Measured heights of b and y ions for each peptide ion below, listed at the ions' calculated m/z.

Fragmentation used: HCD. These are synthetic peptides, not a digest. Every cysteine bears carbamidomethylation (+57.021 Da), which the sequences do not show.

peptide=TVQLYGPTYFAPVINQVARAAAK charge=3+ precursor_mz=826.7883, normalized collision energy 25
147.11 = 3 (y1);
201.12 = 10 (b2);
329.18 = 28 (b3);
442.27 = 14 (b4);
605.33 = 6 (b5);
654.89 = 4 (y13 2+);
662.35 = 4 (b6);
728.43 = 6 (y14 2+);
809.96 = 5 (y15 2+);
909.01 = 36 (y17 2+);
928.53 = 2 (y9);
937.52 = 100 (y18 2+);
1019.05 = 68 (y19 2+);
1075.59 = 28 (y20 2+);
1131.11 = 7 (b21 2+);
1139.62 = 12 (y21 2+);
1237.74 = 4 (y12);
1308.77 = 1 (y13);
1455.84 = 2 (y14)

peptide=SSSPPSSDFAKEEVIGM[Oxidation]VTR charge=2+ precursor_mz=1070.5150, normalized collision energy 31
175.12 = 11 (y1);
262.10 = 4 (b3);
276.17 = 6 (y2);
359.16 = 3 (b4);
375.24 = 5 (y3);
456.21 = 3 (b5);
579.29 = 16 (y5);
630.27 = 3 (b7);
692.38 = 8 (y6);
745.30 = 3 (b8);
791.44 = 7 (y7);
891.44 = 9 (y16 2+);
920.49 = 5 (y8);
939.97 = 100 (y17 2+);
963.41 = 4 (b10);
983.48 = 14 (y18 2+);
1049.53 = 11 (y9);
1177.62 = 12 (y10);
1248.66 = 7 (y11);
1349.59 = 2 (b13);
1395.73 = 8 (y12);
1448.65 = 3 (b14);
1510.76 = 4 (y13);
1561.74 = 4 (b15);
1597.79 = 2 (y14);
1781.87 = 9 (y16)

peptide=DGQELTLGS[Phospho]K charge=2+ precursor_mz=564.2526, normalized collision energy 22
147.11 = 50 (y1);
173.06 = 17 (b2);
301.11 = 57 (b3);
371.13 = 35 (y3);
430.16 = 54 (b4);
478.23 = 31 (y8 2+);
484.22 = 44 (y4);
543.24 = 35 (b5);
585.26 = 100 (y5);
644.29 = 15 (b6);
698.35 = 62 (y6);
827.39 = 71 (y7)

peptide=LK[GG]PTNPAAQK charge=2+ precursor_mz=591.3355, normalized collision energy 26
147.11 = 1 (y1);
275.17 = 2 (y2);
346.21 = 1 (y3);
356.23 = 28 (b2);
413.72 = 2 (y8 2+);
514.30 = 3 (y5);
534.79 = 7 (y9 2+);
628.34 = 1 (y6);
668.37 = 1 (b5);
729.39 = 1 (y7);
826.44 = 100 (y8);
907.50 = 1 (b8);
1035.56 = 1 (b9)

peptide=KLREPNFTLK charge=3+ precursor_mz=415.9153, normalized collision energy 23
147.11 = 21 (y1);
254.66 = 1 (y4 2+);
260.20 = 4 (y2);
264.17 = 4 (b4 2+);
360.21 = 7 (y6 2+);
361.24 = 3 (y3);
369.72 = 2 (b6 2+);
443.25 = 5 (b7 2+);
493.77 = 23 (b8 2+);
502.78 = 18 (y8 2+);
508.31 = 8 (y4);
527.33 = 6 (b4);
550.32 = 29 (b9 2+);
559.32 = 100 (y9 2+);
622.36 = 2 (y5);
719.41 = 6 (y6);
986.54 = 1 (b8)

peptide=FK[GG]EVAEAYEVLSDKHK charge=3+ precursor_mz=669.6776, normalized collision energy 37
147.11 = 28 (y1);
284.17 = 100 (y2);
364.21 = 10 (y6 2+);
390.21 = 20 (b2);
409.71 = 9 (b6 2+);
412.27 = 41 (y3);
519.26 = 28 (b3);
527.29 = 18 (y4);
614.33 = 91 (y5);
618.32 = 23 (b4);
689.36 = 40 (b5);
727.41 = 87 (y6);
818.40 = 50 (b6);
826.48 = 59 (y7);
889.44 = 98 (b7);
955.52 = 45 (y8);
1052.50 = 17 (b8);
1118.58 = 21 (y9);
1181.55 = 14 (b9);
1189.62 = 13 (y10);
1318.66 = 5 (y11);
1389.70 = 5 (y12)

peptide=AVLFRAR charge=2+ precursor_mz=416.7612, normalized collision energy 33
171.11 = 34 (b2);
175.12 = 100 (y1);
246.16 = 7 (y2);
275.17 = 5 (y4 2+);
284.20 = 6 (b3);
331.71 = 9 (y5 2+);
381.24 = 16 (y6 2+);
402.26 = 7 (y3);
549.33 = 10 (y4);
587.37 = 9 (b5);
662.41 = 14 (y5)